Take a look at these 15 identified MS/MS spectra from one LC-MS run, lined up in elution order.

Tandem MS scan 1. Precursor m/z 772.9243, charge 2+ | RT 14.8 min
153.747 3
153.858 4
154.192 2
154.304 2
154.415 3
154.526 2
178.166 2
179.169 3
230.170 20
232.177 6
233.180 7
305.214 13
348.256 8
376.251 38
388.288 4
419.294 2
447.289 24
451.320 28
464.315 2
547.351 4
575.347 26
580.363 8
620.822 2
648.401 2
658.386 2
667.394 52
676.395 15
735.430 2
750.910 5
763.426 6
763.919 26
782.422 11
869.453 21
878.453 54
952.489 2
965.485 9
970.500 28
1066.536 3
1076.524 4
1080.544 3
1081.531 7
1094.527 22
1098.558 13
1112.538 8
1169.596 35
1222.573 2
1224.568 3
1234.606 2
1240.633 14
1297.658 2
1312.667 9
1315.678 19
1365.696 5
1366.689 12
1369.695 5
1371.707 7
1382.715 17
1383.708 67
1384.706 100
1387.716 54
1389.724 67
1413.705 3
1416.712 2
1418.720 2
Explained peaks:
451.32: y1
580.36: y2
667.39: y3
782.42: y4
869.45: y5
970.50: y6
1098.56: y7
1169.60: y8
376.25: b1
447.29: b2
575.35: b3
676.40: b4
763.43: b5
878.45: b6
965.49: b7
1094.53: b8
952.49: y6-H2O
1080.54: y7-H2O
1081.53: y7-NH3
658.39: b4-H2O
1076.52: b8-H2O
348.26: a1
419.29: a2
547.35: a3
648.40: a4
735.43: a5
1066.54: a8
763.92: precursor-H2O++
305.21: intact tag
Top candidate: [+304.2071]-AAQTSDSEK[+304.2071], 99%
Chemical formula: C52[13C]14H111N13[15N]4O24
Mass error: +0.1 ppm
Share of listed intensity explained: 50%
Protein: Transaldolase (Taldo1, Q93092)
Residues the ladder does not order: none

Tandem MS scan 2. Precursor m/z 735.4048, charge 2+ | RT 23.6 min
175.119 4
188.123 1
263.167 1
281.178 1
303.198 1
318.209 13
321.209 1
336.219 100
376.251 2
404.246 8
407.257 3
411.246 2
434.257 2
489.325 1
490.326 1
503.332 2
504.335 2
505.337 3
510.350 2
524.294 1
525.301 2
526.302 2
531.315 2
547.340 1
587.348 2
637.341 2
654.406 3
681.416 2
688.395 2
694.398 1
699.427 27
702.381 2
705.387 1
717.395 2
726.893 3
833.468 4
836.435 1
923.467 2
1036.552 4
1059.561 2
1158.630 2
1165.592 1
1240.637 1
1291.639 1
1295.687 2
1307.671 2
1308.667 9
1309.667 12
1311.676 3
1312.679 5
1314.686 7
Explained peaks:
175.12: y1
411.25: y3
637.34: y5
836.44: y7
923.47: y8
1036.55: y9
434.26: b1
547.34: b2
833.47: b5
1059.56: b7
1158.63: b8
1295.69: b9
726.89: precursor-NH3++
Top candidate: [+304.2071]-ELSAQPEVHR, 90%
Chemical formula: C57[13C]7H105N17[15N]2O20
Mass error: -0.6 ppm
Share of listed intensity explained: 12%
Protein: Phosphatidylinositol-3-phosphatase SAC1 (Sacm1l, Q9EP69)
Residues the ladder does not order: A4-Q5, P6-E7

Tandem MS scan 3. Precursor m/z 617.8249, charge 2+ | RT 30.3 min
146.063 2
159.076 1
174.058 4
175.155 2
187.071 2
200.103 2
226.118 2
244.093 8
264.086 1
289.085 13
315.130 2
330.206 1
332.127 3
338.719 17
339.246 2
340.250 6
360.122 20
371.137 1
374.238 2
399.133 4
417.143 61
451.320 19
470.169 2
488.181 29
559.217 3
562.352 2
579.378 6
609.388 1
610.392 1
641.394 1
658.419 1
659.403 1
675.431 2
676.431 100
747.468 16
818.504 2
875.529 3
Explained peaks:
451.32: y1
579.38: y2
676.43: y3
747.47: y4
374.24: y4++
818.50: y5
875.53: y6
174.06: b1
289.09: b2
360.12: b3
417.14: b4
488.18: b5
559.22: b6
562.35: y2-NH3
658.42: y3-H2O
659.40: y3-NH3
399.13: b4-H2O
470.17: b5-H2O
146.06: a1
332.13: a3
159.08: int(DA-CO)
187.07: int(DA)
200.10: int(AGA)
226.12: int(PQ)
244.09: int(DAG)
315.13: int(DAGA)
Top candidate: [+42.0106]-MDAGAAPQK[+304.2071], 99%
Chemical formula: C46[13C]7H88N12[15N]2O17S
Mass error: +0.4 ppm
Share of listed intensity explained: 90%
Protein: Isoform 4 of 1-phosphatidylinositol 4,5-bisphosphate phosphodiesterase eta-2 (Plch2, A2AP18-4)
Residues the ladder does not order: none

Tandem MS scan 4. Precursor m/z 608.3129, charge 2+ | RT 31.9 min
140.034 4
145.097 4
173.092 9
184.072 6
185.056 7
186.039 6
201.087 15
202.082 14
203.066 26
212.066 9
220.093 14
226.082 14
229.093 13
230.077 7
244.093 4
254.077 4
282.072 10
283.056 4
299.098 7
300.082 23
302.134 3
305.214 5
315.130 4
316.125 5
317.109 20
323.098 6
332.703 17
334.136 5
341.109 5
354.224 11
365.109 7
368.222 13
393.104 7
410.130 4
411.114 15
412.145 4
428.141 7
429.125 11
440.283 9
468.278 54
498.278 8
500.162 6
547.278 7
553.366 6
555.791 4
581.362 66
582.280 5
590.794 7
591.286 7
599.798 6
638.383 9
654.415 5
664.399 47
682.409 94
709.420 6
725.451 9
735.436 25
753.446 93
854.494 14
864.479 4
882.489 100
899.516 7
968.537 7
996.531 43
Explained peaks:
220.09: y2
334.14: y3
468.28: b1
581.36: b2
682.41: b3
753.45: b4
882.49: b5
996.53: b6
202.08: y2-H2O
203.07: y2-NH3
316.13: y3-H2O
317.11: y3-NH3
664.40: b3-H2O
735.44: b4-H2O
864.48: b5-H2O
440.28: a1
553.37: a2
654.42: a3
725.45: a4
854.49: a5
968.54: a6
599.80: precursor-NH3++
145.10: int(TA-CO)
173.09: int(TA)
201.09: int(AE)
226.08: int(EN-H2O)
229.09: int(NN)
244.09: int(EN)
302.13: int(TAE)
315.13: int(AEN)
305.21: intact tag
Top candidate: [+304.2071]-YLTAENNS, 98%
Chemical formula: C46[13C]7H83N11[15N]2O19
Mass error: +0.7 ppm
Share of listed intensity explained: 74%
Protein: Xylosyl- and glucuronyltransferase LARGE1 (Large1, Q9Z1M7)
Residues the ladder does not order: N7-S8

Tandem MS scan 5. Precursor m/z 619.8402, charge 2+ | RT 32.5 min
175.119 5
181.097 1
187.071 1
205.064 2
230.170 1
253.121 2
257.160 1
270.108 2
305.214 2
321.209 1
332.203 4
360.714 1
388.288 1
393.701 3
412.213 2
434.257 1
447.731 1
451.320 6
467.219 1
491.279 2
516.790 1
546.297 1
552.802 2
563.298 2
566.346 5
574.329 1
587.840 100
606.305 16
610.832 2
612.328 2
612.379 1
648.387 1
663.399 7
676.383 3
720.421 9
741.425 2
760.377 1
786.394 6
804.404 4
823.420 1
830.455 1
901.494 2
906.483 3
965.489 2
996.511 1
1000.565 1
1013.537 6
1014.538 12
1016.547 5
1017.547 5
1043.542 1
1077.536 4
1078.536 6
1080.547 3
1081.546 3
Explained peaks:
175.12: y1
434.26: b1
563.30: b2
676.38: b3
823.42: b4
965.49: b6
257.16: y2-NH3
612.38: y6-CH4SO
741.43: y7-CH4SO
830.46: b5-CH4SO
901.49: b6-CH4SO
1000.57: b7-CH4SO
648.39: a3
587.84: precursor-CH4SO++
610.83: precursor-H2O++
305.21: intact tag
Top candidate: [+304.2071]-EELM[+15.9949]AAVR, 90%
Chemical formula: C46[13C]7H92N12[15N]2O17S
Mass error: -0.2 ppm
Share of listed intensity explained: 49%
Protein: 26S proteasome non-ATPase regulatory subunit 6 (Psmd6, Q99JI4)
Residues the ladder does not order: none

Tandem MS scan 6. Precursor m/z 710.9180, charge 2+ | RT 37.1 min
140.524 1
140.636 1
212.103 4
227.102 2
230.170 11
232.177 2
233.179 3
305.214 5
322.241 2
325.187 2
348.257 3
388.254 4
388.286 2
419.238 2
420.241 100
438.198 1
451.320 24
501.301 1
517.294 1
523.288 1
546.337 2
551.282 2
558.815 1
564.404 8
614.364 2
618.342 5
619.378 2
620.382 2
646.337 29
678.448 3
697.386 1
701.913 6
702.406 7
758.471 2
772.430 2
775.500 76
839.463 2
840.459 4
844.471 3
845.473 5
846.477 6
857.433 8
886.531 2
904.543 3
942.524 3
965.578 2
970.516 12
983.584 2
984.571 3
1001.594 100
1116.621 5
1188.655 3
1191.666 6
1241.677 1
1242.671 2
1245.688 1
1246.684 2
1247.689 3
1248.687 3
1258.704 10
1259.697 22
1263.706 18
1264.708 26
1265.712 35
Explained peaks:
451.32: y1
564.40: y2
678.45: y3
775.50: y4
388.25: y4++
904.54: y5
1001.59: y6
501.30: y6++
420.24: b1
517.29: b2
646.34: b3
857.43: b5
970.52: b6
758.47: y4-NH3
886.53: y5-H2O
983.58: y6-H2O
984.57: y6-NH3
618.34: a3
942.52: a6
701.91: precursor-H2O++
702.41: precursor-NH3++
212.10: int(PN)
227.10: int(PE)
325.19: int(PNI)
438.20: int(PEPN)
551.28: int(PEPNI)
305.21: intact tag
Top candidate: [+304.2071]-DPEPNIK[+304.2071], 99%
Chemical formula: C51[13C]14H107N11[15N]4O19
Mass error: -0.3 ppm
Share of listed intensity explained: 68%
Protein: Microtubule-associated protein 1B (Map1b, P14873)
Residues the ladder does not order: none

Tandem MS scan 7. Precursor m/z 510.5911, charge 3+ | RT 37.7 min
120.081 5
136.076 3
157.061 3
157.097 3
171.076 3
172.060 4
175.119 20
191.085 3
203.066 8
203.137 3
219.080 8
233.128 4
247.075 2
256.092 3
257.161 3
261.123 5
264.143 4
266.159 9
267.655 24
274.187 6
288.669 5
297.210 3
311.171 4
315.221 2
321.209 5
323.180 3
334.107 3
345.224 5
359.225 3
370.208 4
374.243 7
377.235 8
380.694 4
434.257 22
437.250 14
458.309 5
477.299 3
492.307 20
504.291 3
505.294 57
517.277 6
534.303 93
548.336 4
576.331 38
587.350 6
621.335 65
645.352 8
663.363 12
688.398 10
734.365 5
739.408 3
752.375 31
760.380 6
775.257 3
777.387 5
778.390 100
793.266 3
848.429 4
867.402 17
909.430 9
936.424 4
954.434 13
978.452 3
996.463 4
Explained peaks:
175.12: y1
274.19: y2
437.25: y3
534.30: y4
267.66: y4++
621.34: y5
311.17: y5++
752.38: y6
867.40: y7
954.43: y8
434.26: b1
505.29: b2
576.33: b3
663.36: b4
778.39: b5
909.43: b6
996.46: b7
257.16: y2-NH3
517.28: y4-NH3
734.37: y6-H2O
936.42: y8-H2O
645.35: b4-H2O
760.38: b5-H2O
978.45: b7-H2O
477.30: a2
548.34: a3
191.09: int(MS-CO)
203.07: int(SD)
219.08: int(MS)
233.13: int(PY-CO)
247.08: int(DM)
261.12: int(PY)
334.11: int(SDM)
136.08: immonium Y
Top candidate: [+304.2071]-EAASDMSPYVR, 99%
Chemical formula: C59[13C]7H105N15[15N]2O22S
Mass error: -0.1 ppm
Share of listed intensity explained: 81%
Protein: AP-3 complex subunit beta-2 (Ap3b2, Q9JME5)
Residues the ladder does not order: none

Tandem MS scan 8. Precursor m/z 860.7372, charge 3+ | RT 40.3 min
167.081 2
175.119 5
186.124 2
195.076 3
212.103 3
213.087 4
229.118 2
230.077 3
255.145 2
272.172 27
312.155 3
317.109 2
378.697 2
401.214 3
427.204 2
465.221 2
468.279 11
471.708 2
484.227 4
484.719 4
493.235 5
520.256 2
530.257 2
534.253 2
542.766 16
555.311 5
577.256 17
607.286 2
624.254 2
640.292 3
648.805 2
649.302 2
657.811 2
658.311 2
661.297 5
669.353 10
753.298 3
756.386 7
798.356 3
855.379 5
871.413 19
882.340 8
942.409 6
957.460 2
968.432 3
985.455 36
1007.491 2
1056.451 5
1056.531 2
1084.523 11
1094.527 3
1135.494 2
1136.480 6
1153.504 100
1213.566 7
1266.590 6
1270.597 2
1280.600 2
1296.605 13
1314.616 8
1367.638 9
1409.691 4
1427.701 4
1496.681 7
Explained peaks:
175.12: y1
272.17: y2
401.21: y3
530.26: y4
661.30: y5
798.36: y6
855.38: y7
942.41: y8
471.71: y8++
1056.45: y9
1153.50: y10
577.26: y10++
1266.59: y11
1367.64: y12
1496.68: y13
468.28: b1
555.31: b2
669.35: b3
756.39: b4
871.41: b5
985.46: b6
1084.52: b7
1213.57: b8
1314.62: b9
1427.70: b10
255.15: y2-NH3
1135.49: y10-H2O
1136.48: y10-NH3
968.43: b6-NH3
1296.61: b9-H2O
1409.69: b10-H2O
957.46: a6
1056.53: a7
212.10: int(PN)
229.12: int(VE)
230.08: int(DN)
317.11: int(NSD)
624.25: int(PNSGHM)
Top candidate: [+304.2071]-YSNSDNVETIPNSGHMEEPR, 99%
Chemical formula: C101[13C]7H167N29[15N]2O40S
Mass error: +0.6 ppm
Share of listed intensity explained: 82%
Protein: Metabotropic glycine receptor (Gpr158, Q8C419)
Residues the ladder does not order: none

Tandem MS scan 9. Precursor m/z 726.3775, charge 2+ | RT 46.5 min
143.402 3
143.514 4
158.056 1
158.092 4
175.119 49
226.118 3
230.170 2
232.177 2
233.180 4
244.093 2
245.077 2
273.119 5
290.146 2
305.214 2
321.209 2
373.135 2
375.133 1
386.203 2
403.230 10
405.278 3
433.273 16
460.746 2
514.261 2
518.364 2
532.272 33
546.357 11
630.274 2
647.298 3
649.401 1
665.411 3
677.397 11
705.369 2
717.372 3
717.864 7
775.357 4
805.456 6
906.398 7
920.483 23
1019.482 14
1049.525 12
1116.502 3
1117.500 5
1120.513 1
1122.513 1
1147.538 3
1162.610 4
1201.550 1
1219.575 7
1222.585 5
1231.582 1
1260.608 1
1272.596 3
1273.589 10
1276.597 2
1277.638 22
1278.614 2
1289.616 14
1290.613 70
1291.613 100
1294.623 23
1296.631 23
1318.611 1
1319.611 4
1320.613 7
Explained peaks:
175.12: y1
290.15: y2
403.23: y3
532.27: y4
647.30: y5
775.36: y6
906.40: y7
1019.48: y8
433.27: b1
546.36: b2
677.40: b3
805.46: b4
920.48: b5
1049.53: b6
1162.61: b7
1277.64: b8
158.09: y1-NH3
273.12: y2-NH3
386.20: y3-NH3
514.26: y4-H2O
630.27: y5-NH3
1260.61: b8-NH3
405.28: a1
518.36: a2
649.40: a3
717.37: precursor-H2O++
717.86: precursor-NH3++
244.09: int(QD)
245.08: int(DE)
373.14: int(QDE)
375.13: int(MQD)
305.21: intact tag
Top candidate: [+304.2071]-QLMQDELDR, 99%
Chemical formula: C54[13C]7H103N15[15N]2O21S
Mass error: -0.4 ppm
Share of listed intensity explained: 46%
Protein: Unconventional myosin-Va (Myo5a, Q99104)
Residues the ladder does not order: none

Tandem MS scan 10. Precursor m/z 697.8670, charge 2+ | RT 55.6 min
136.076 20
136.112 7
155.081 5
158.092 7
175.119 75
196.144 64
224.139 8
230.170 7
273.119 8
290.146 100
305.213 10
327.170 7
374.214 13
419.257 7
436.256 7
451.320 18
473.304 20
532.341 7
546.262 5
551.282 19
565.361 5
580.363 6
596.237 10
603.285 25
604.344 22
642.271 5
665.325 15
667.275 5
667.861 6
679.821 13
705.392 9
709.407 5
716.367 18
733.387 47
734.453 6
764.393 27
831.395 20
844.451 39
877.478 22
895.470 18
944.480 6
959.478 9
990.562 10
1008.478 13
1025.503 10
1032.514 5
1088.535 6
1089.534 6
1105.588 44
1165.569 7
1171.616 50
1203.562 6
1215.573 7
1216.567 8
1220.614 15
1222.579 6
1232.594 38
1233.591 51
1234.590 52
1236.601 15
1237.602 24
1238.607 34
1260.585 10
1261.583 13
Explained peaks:
175.12: y1
290.15: y2
844.45: y7
959.48: y8
436.26: b1
551.28: b2
665.33: b3
764.39: b4
877.48: b5
990.56: b6
1105.59: b7
1220.61: b8
158.09: y1-NH3
273.12: y2-NH3
305.21: intact tag
Top candidate: [+304.2071]-MDNVLIDDR, 99%
Chemical formula: C52[13C]7H100N14[15N]2O20S
Mass error: -0.1 ppm
Share of listed intensity explained: 34%
Protein: Peptidyl-prolyl cis-trans isomerase-like 4 (Ppil4, Q9CXG3)
Residues the ladder does not order: none

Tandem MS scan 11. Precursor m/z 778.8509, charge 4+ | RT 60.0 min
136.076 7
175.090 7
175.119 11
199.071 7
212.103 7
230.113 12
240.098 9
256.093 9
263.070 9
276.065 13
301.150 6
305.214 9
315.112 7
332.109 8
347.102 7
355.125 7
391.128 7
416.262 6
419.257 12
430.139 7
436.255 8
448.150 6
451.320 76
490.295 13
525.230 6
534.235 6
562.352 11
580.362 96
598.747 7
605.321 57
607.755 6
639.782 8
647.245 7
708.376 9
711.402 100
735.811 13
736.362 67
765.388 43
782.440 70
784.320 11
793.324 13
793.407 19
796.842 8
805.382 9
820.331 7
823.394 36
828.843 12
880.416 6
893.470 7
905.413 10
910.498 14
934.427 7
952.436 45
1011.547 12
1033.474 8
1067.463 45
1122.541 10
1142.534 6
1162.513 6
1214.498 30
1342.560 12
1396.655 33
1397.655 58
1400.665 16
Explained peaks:
451.32: y1
580.36: y2
711.40: y3
782.44: y4
910.50: y5
1011.55: y6
419.26: b1
490.30: b2
605.32: b3
736.36: b4
823.39: b5
952.44: b6
1067.46: b7
1214.50: b8
1342.56: b9
562.35: y2-H2O
893.47: y5-NH3
805.38: b5-H2O
934.43: b6-H2O
212.10: int(TQ-H2O)
230.11: int(TQ)
263.07: int(DM[+15.9949])
276.07: int(DC[+57.0215])
301.15: int(ATQ)
332.11: int(SED)
347.10: int(DC[+57.0215]A)
391.13: int(DM[+15.9949]Q)
448.15: int(DC[+57.0215]AT)
305.21: intact tag
Top candidate: [+304.2071]-NADMSEDM[+15.9949]QQDAVDC[+57.0215]ATQAMEK[+304.2071], 99%
Chemical formula: C111[13C]14H204N30[15N]4O49S4
Mass error: -0.2 ppm
Share of listed intensity explained: 66%
Protein: Dynein light chain 2, cytoplasmic (Dynll2, Q9D0M5)
Residues the ladder does not order: Q10-A16
Probably mixed in: [+304.2071]-MLEDGYEQLR (2+), giving y1 175.12, y3 416.26, y6 765.39, b4 793.41, y7 880.42, y9 1122.54, b7 1142.53

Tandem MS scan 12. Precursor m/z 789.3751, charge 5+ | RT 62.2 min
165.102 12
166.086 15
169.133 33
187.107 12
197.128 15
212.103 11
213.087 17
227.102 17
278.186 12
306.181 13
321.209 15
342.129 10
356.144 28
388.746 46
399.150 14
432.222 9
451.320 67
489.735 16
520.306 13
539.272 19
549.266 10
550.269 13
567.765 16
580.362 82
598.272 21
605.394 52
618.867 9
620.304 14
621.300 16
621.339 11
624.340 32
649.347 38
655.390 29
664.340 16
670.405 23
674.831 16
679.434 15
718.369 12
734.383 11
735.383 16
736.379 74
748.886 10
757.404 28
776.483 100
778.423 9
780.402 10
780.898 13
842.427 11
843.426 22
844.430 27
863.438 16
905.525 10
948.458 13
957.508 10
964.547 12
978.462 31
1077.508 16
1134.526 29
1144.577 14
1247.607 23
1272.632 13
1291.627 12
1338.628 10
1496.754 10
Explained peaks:
451.32: y1
580.36: y2
679.43: y3
776.48: y4
388.75: y4++
905.53: y5
520.31: b3
649.35: b4
736.38: b5
948.46: b7
1077.51: b8
1134.53: b9
1247.61: b10
718.37: b5-H2O
342.13: int(PDE)
356.14: int(PEE)
399.15: int(PDEG)
598.27: int(PEELE)
Top candidate: [+304.2071]-GSAESPDEGITTTEGEGEC[+57.0215]EQTPEELEPVEK[+304.2071], 90%
Chemical formula: C151[13C]14H262N36[15N]4O68S
Mass error: +1.2 ppm
Share of listed intensity explained: 45%
Protein: Microtubule-associated protein 1B (Map1b, P14873)
Residues the ladder does not order: G1-A3, P6-D7, T11-L26

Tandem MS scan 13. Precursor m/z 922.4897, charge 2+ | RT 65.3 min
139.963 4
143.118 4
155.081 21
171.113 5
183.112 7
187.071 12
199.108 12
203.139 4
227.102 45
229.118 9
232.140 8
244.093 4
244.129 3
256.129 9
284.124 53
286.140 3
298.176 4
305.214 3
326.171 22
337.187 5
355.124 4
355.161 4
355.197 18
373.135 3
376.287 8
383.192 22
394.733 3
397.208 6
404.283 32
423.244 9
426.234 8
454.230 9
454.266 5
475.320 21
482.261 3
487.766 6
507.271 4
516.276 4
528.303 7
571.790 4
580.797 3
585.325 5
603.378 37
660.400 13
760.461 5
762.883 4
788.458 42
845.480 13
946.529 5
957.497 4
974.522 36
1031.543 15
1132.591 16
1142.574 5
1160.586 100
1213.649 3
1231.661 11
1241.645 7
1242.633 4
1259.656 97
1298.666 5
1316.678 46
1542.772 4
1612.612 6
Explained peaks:
203.14: y2
528.30: y5
585.33: y6
404.28: b1
475.32: b2
603.38: b3
660.40: b4
788.46: b5
845.48: b6
974.52: b7
1031.54: b8
1160.59: b9
1259.66: b10
1316.68: b11
1542.77: b13
957.50: b7-NH3
1142.57: b9-H2O
1241.65: b10-H2O
1242.63: b10-NH3
1298.67: b11-H2O
376.29: a1
760.46: a5
946.53: a7
1132.59: a9
1231.66: a10
143.12: int(VA-CO)
155.08: int(GP)
171.11: int(VA)
187.07: int(GE)
199.11: int(PE-CO)
227.10: int(PE)
229.12: int(EV)
244.09: int(GEG)
284.12: int(GPE)
286.14: int(GEV)
326.17: int(PEV)
373.14: int(GEGE)
383.19: int(EVGP)
397.21: int(PEVA)
305.21: intact tag
Top candidate: [+304.2071]-VAQGQGEGEVGPEVAL, 99%
Chemical formula: C73[13C]7H131N19[15N]2O28
Mass error: +0.0 ppm
Share of listed intensity explained: 84%
Protein: NADH dehydrogenase [ubiquinone] 1 beta subcomplex subunit 7 (Ndufb7, Q9CR61)
Residues the ladder does not order: P12-E13, A15-L16

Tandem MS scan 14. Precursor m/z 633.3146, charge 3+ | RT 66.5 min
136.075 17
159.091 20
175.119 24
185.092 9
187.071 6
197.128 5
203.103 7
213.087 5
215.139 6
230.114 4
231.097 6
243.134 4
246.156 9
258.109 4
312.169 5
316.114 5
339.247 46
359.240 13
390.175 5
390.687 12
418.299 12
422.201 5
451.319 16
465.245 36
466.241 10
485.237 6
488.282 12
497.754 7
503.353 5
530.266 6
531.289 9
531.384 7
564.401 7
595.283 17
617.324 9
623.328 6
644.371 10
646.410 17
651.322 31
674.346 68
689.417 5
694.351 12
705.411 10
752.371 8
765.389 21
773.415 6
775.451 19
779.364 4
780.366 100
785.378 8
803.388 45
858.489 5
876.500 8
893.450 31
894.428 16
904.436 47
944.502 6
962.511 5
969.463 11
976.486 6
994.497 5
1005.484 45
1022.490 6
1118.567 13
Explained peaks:
175.12: y1
246.16: y2
359.24: y3
488.28: y4
617.32: y5
674.35: y6
803.39: y7
904.44: y8
1005.48: y9
1118.57: y10
465.25: b1
651.32: b2
780.37: b3
893.45: b4
994.50: b5
785.38: y7-H2O
976.49: b5-H2O
623.33: a2
752.37: a3
185.09: int(TT-H2O)
187.07: int(EG)
197.13: int(LT-H2O)
203.10: int(TT)
213.09: int(TE-H2O)
215.14: int(LT)
231.10: int(TE)
243.13: int(EL)
316.11: int(EGE)
159.09: immonium W
Top candidate: [+304.2071]-C[+57.0215]WELTTEGEEIAR, 99%
Chemical formula: C75[13C]7H129N19[15N]2O28S
Mass error: +0.4 ppm
Share of listed intensity explained: 62%
Residues the ladder does not order: none
Probably mixed in: [+304.2071]-ILDETQEAVEYQR (3+), giving y3 466.24, b2 531.38, y4 595.28, b3 646.41, y5 694.35, y6 765.39, b4 775.45, b5 876.50, y7 894.43, y8 1022.49

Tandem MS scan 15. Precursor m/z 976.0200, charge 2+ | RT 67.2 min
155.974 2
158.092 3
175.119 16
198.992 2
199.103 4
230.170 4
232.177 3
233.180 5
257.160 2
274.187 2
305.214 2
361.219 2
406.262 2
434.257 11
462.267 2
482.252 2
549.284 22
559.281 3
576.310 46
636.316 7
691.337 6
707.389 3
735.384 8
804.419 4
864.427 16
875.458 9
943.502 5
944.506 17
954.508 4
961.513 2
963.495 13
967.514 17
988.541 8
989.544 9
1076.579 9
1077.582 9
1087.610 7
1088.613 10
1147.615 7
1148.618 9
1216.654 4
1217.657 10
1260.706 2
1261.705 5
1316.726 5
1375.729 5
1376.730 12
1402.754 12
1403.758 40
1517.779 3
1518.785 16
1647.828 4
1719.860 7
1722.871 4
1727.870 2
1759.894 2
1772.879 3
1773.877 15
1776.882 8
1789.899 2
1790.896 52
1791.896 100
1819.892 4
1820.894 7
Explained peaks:
175.12: y1
274.19: y2
361.22: y3
462.27: y4
576.31: y5
691.34: y6
804.42: y7
875.46: y8
988.54: y9
1087.61: y10
1216.65: y11
1402.75: y13
1517.78: y14
434.26: b1
549.28: b2
636.32: b3
735.38: b4
864.43: b5
963.50: b6
1076.58: b7
1147.62: b8
1260.71: b9
1375.73: b10
158.09: y1-NH3
257.16: y2-NH3
559.28: y5-NH3
1759.89: b14-NH3
406.26: a1
707.39: a4
967.51: precursor-NH3++
305.21: intact tag
989.54: y9 M+1
1077.58: b7 M+1
1148.62: b8 M+1
Top candidate: [+304.2071]-EDSVEVLAIDNTSVR, 99%
Chemical formula: C76[13C]7H140N20[15N]2O31
Mass error: +1.2 ppm
Share of listed intensity explained: 44%
Protein: Methylmalonyl-CoA mutase, mitochondrial (Mmut, P16332)
Residues the ladder does not order: none

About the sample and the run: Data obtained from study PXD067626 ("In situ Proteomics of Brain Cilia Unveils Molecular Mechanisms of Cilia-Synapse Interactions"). This sample is of Mus musculus origin. Experimental condition: extract: streptavidin-enriched biotinylated proteins; fraction: fraction 2. The proteins were cleaved with trypsin. Fragmentation mode: HCD.